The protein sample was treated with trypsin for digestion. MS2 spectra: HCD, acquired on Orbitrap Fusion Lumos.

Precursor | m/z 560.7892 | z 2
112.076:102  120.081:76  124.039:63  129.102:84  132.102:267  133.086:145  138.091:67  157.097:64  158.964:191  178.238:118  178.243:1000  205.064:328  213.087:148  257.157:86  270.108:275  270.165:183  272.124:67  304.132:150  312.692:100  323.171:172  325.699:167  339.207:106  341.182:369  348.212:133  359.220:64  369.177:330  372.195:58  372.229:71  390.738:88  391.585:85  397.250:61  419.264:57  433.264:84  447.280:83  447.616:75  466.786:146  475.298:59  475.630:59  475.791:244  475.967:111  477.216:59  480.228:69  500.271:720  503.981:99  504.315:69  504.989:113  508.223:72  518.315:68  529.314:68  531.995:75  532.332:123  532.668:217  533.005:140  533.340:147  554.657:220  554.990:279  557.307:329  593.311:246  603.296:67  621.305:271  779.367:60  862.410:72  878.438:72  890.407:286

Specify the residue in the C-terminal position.
Leucine or isoleucine [L/I].

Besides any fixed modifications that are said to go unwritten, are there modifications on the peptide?
Yes. Modification(s): oxidation on M2.

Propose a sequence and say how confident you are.
GM(ox)VFGIPDGVL, very strong, 99%

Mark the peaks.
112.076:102 [?]  120.081:76 [immonium F]  124.039:63 [?]  129.102:84 [?]  132.102:267 [y(1)]  133.086:145 [?]  138.091:67 [?]  157.097:64 [?]  158.964:191 [?]  178.238:118 [?]  178.243:1000 [?]  205.064:328 [b(2)]  213.087:148 [?]  257.157:86 [?]  270.108:275 [PDG internal]  270.165:183 [?]  272.124:67 [DGV internal]  304.132:150 [b(3)]  312.692:100 [?]  323.171:172 [?]  325.699:167 [?]  339.207:106 [?]  341.182:369 [?]  348.212:133 [?]  359.220:64 [?]  369.177:330 [PDGV internal]  372.195:58 [?]  372.229:71 [?]  390.738:88 [?]  391.585:85 [?]  397.250:61 [?]  419.264:57 [?]  433.264:84 [?]  447.280:83 [?]  447.616:75 [?]  466.786:146 [?]  475.298:59 [?]  475.630:59 [?]  475.791:244 [?]  475.967:111 [?]  477.216:59 [?]  480.228:69 [a(5)]  500.271:720 [y(5)]  503.981:99 [?]  504.315:69 [?]  504.989:113 [?]  508.223:72 [b(5)]  518.315:68 [?]  529.314:68 [?]  531.995:75 [?]  532.332:123 [?]  532.668:217 [?]  533.005:140 [?]  533.340:147 [?]  554.657:220 [?]  554.990:279 [?]  557.307:329 [b(6)-CH4SO]  593.311:246 [a(6)]  603.296:67 [b(6)-H2O]  621.305:271 [b(6)]  779.367:60 [?]  862.410:72 [a(9)]  878.438:72 [?]  890.407:286 [b(9)]

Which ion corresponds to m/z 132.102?
At m/z 132.102 the ion is y(1), which denotes the last residue (L), charge 1+.

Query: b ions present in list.
b2, b3, b5, b6 and b9.

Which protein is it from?
Basement membrane-specific heparan sulfate proteoglycan core protein (HSPG2, P98160), residues 486 to 496.

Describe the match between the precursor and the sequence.
m/z calculated: 560.7890. Resulting error: +0.4 ppm.